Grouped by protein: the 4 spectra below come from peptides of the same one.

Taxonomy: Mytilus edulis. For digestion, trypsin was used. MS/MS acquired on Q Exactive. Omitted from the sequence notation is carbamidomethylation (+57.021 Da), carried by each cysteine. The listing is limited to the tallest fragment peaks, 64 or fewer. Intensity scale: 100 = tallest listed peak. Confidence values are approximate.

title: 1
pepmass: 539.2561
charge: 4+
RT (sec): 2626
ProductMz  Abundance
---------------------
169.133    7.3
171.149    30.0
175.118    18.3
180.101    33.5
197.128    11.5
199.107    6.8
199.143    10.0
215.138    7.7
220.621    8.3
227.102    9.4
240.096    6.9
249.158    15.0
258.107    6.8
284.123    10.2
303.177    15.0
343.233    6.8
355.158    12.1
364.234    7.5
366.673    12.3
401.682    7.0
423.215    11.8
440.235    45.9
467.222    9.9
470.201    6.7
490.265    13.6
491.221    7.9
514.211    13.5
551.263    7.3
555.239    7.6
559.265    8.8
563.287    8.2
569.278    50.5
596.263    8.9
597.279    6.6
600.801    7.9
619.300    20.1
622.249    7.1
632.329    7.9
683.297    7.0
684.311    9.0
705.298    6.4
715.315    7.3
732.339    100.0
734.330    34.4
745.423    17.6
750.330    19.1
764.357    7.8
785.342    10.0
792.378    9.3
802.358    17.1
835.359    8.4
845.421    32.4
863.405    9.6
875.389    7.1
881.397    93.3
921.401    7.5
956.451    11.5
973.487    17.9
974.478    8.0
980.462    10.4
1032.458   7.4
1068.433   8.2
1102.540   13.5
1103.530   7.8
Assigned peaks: 175.12 (y1 +R); 303.18 (y2 +Q); 440.24 (y3 +H); 220.62 (y3++); 569.28 (y4 +E); 732.34 (y5 +Y); 366.67 (y5++); 845.42 (y6 +I); 423.22 (y6++); 973.49 (y7 +Q); 764.36 (y12++); 491.22 (b8++); 551.26 (y4-H2O); 715.32 (y5-NH3); 956.45 (y7-NH3); 197.13 (b2-CH4SO); 563.29 (b5-CH4SO); 355.16 (internal-PEQ); 555.24 (internal-PEQAE); 683.30 (internal-PEQAEQ)
ID: LM(+15.99)QTHPEQAEQIYEHQR
Estimated confidence: near certain
Could also be: none in contention

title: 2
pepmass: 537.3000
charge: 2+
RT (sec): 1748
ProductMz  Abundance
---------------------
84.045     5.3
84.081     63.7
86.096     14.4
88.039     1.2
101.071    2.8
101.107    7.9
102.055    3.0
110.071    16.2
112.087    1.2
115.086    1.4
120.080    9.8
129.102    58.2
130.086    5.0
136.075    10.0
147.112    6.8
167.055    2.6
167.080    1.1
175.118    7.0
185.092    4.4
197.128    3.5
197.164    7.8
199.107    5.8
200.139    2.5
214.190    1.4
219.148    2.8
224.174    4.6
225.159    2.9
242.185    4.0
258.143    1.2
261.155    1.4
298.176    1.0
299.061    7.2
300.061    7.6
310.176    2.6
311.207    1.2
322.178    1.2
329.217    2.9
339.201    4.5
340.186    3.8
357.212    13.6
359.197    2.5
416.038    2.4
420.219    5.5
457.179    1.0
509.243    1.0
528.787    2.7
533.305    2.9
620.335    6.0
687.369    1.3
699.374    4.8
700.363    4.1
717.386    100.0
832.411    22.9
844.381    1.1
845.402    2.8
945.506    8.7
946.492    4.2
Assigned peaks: 175.12 (y1 +R); 420.22 (y4 +SAS); 533.31 (y5 +L); 620.34 (y6 +S); 717.39 (y7 +P); 359.20 (y7++); 832.41 (y8 +D); 945.51 (y9 +L); 242.19 (b2 +KL); 357.21 (b3 +D); 699.37 (y7-H2O); 700.36 (y7-NH3); 224.17 (b2-H2O); 225.16 (b2-NH3); 339.20 (b3-H2O); 340.19 (b3-NH3); 101.11 (a1); 214.19 (a2); 329.22 (a3); 528.79 (precursor-NH3++); 167.08 (internal-PS-H2O); 185.09 (internal-PS); 298.18 (internal-PSL); 84.08 (imm(K-NH3)); 86.10 (imm(L/I)); 88.04 (imm(D)); 112.09 (imm(R-NH3))
ID: KLDPSLSASR
Estimated confidence: near certain
Could also be: none in contention

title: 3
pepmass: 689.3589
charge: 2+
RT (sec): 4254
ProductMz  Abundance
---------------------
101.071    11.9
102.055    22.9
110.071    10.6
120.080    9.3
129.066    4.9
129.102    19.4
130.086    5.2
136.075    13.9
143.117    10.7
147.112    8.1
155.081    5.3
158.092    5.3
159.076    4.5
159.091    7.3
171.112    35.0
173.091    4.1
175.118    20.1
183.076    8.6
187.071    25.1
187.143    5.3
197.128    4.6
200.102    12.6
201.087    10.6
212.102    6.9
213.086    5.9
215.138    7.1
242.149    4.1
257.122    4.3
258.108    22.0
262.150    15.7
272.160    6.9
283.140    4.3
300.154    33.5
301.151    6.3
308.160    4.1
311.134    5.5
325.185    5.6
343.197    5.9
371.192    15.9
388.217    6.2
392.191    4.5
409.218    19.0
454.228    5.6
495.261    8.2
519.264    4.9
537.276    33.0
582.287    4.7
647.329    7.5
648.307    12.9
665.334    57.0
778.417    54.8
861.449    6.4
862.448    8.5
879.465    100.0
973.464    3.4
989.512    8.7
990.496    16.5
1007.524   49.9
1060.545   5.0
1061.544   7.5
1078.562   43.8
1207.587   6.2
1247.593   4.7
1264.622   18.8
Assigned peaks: 175.12 (y1 +R); 262.15 (y2 +S); 409.22 (y3 +F); 537.28 (y4 +Q); 665.33 (y5 +Q); 778.42 (y6 +L); 879.47 (y7 +T); 1007.52 (y8 +Q); 1078.56 (y9 +A); 1264.62 (y11 +GE); 171.11 (b2 +LG); 300.15 (b3 +E); 371.19 (b4 +A); 158.09 (y1-NH3); 392.19 (y3-NH3); 519.26 (y4-H2O); 647.33 (y5-H2O); 648.31 (y5-NH3); 861.45 (y7-H2O); 989.51 (y8-H2O); 990.50 (y8-NH3); 495.26 (y8-H2O++); 1060.55 (y9-H2O); 1247.59 (y11-NH3); 582.29 (b6-H2O); 143.12 (a2); 272.16 (a3); 343.20 (a4); 159.08 (internal-GE-CO); 173.09 (internal-EA-CO); 183.08 (internal-EA-H2O); 187.07 (internal-GE); 187.14 (internal-TL-CO); 197.13 (internal-TL-H2O); 200.10 (internal-AQ); 201.09 (internal-EA); 215.14 (internal-TL); 242.15 (internal-LQ); 257.12 (internal-QQ); 258.11 (internal-GEA); 283.14 (internal-AQT-H2O); 301.15 (internal-AQT); 101.07 (imm(Q)); 102.06 (imm(E)); 120.08 (imm(F))
ID: LGEAQTLQQFSR
Estimated confidence: near certain
Could also be: none in contention

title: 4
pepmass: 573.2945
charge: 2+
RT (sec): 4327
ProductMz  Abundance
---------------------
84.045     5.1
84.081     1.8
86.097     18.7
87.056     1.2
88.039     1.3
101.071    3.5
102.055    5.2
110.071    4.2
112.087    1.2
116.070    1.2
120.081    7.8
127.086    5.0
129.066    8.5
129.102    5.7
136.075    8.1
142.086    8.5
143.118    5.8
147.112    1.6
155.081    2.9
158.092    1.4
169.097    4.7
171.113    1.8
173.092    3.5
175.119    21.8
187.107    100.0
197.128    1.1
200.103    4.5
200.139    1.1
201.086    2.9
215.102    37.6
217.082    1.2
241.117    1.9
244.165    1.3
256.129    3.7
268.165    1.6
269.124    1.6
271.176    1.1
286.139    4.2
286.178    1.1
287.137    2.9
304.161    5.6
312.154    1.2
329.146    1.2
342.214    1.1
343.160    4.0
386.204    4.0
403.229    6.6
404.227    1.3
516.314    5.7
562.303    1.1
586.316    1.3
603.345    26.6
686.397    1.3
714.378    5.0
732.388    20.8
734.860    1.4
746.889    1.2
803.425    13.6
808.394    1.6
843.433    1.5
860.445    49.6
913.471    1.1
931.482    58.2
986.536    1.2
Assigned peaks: 175.12 (y1 +R); 304.16 (y2 +E); 403.23 (y3 +V); 516.31 (y4 +L); 603.35 (y5 +S); 732.39 (y6 +E); 803.43 (y7 +A); 860.45 (y8 +G); 931.48 (y9 +A); 215.10 (b2 +DV); 286.14 (b3 +A); 343.16 (b4 +G); 158.09 (y1-NH3); 287.14 (y2-NH3); 386.20 (y3-NH3); 586.32 (y5-NH3); 714.38 (y6-H2O); 913.47 (y9-H2O); 88.04 (a1); 187.11 (a2); 101.07 (internal-AG-CO); 129.07 (internal-AG); 143.12 (internal-VA-CO); 171.11 (internal-VA); 173.09 (internal-AE-CO); 200.10 (internal-AGA); 201.09 (internal-AE); 217.08 (internal-ES); 329.15 (internal-AGAE); 84.05 (imm(E-H2O)); 86.10 (imm(L/I)); 102.06 (imm(E)); 112.09 (imm(R-NH3))
ID: DVAGAESLVER
Estimated confidence: near certain
Could also be: none in contention

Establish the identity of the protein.
SPTA (MEDL_68691, A0A8S3VPY6).